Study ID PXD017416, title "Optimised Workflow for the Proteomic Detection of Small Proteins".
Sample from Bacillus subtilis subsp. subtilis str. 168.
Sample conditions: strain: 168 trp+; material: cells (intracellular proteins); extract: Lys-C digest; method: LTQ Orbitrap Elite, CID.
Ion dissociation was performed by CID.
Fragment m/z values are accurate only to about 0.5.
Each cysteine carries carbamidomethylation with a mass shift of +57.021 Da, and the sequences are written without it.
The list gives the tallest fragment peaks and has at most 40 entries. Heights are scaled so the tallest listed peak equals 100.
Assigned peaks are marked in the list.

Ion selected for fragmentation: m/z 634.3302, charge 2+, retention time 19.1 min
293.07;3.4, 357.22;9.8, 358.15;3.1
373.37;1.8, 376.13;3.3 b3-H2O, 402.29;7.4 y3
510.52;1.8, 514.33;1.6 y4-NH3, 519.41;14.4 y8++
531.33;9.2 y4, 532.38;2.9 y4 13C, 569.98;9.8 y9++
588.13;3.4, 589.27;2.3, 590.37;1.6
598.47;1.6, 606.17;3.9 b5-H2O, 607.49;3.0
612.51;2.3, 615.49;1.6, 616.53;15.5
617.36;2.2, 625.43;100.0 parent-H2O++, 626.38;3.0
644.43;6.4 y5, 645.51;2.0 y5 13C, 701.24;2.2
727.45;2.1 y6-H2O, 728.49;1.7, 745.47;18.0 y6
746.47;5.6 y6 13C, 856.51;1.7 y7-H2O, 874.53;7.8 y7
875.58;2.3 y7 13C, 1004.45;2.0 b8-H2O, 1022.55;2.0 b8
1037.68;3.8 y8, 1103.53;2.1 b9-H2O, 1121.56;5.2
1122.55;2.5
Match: ETYETIERVK
Match probability: 99%
Modified residues: none | Intensity explained: 75% | Backbone bonds with an ion: 8 of 9 | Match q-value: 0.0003 | Residues the ladder does not order: V9-K10